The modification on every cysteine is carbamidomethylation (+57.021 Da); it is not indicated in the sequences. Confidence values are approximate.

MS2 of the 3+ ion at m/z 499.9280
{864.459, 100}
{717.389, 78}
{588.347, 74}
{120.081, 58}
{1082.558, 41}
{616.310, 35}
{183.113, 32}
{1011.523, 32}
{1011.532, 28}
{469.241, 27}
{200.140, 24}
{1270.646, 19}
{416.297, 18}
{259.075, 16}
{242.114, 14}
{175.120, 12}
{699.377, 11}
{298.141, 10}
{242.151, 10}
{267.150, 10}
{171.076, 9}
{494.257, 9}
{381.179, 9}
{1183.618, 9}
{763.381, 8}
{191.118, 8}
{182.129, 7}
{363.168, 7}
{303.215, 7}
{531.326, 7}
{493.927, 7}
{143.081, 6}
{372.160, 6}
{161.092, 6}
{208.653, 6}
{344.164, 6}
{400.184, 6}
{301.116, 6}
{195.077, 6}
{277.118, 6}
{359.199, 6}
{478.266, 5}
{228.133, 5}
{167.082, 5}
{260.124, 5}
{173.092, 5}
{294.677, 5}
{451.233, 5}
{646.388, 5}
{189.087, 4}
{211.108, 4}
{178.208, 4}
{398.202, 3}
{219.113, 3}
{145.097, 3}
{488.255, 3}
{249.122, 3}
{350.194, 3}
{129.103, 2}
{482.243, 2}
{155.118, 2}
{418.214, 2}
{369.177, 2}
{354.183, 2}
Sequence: QVSTAFFEGDLKR, 99%
Modified residues: none
Theoretical neutral mass: 1496.7623 Da
Explained intensity: 78%
Backbone bonds with an ion: 11 of 12
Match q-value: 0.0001
Protein: Iron-sulfur cluster co-chaperone protein HscB, mitochondrial (LOC113494228, A0A7E5VJ95)
Protein positions: 179-191
Species: Trichoplusia ni
Order taken from the database: Q1-V2
Labelled peaks: 175.120 [y1 +R] | 303.215 [y2 +K] | 416.297 [y3 +L] | 208.653 [y3²⁺] | 531.326 [y4 +D] | 588.347 [y5 +G] | 294.677 [y5²⁺] | 717.389 [y6 +E] | 359.199 [y6²⁺] | 864.459 [y7 +F] | 1011.523 [y8 +F] | 1082.558 [y9 +A] | 1183.618 [y10 +T] | 1270.646 [y11 +S] | 228.133 [b2 +QV] | 699.377 [y6-H2O] | 350.194 [y6-H2O²⁺] | 211.108 [b2-NH3] | 298.141 [b3-NH3] | 398.202 [b4-H2O] | 469.241 [b5-H2O] | 616.310 [b6-H2O] | 763.381 [b7-H2O] | 200.140 [a2] | 493.927 [parent-H2O³⁺] | 494.257 [parent-NH3³⁺] | 145.097 [int. TA-CO] | 161.092 [int. ST-CO] | 171.076 [int. ST-H2O] | 173.092 [int. TA] | 189.087 [int. ST] | 191.118 [int. AF-CO] | 219.113 [int. AF] | 242.114 [int. STA-H2O] | 249.122 [int. FE-CO] | 260.124 [int. STA] | 277.118 [int. FE] | 120.081 [F immonium]

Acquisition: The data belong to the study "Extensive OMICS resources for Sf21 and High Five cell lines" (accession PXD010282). The study covers Spodoptera frugiperda and Trichoplusia ni. Experimental condition: strain: High Five; material: cells; extract: tryptic peptides, high pH reversed-phase prefractionated; method: MaxQuant Andromeda peak list, HCD FTMS. For digestion, trypsin was used. The software merged each recognised isotope cluster into one peak at charge 1.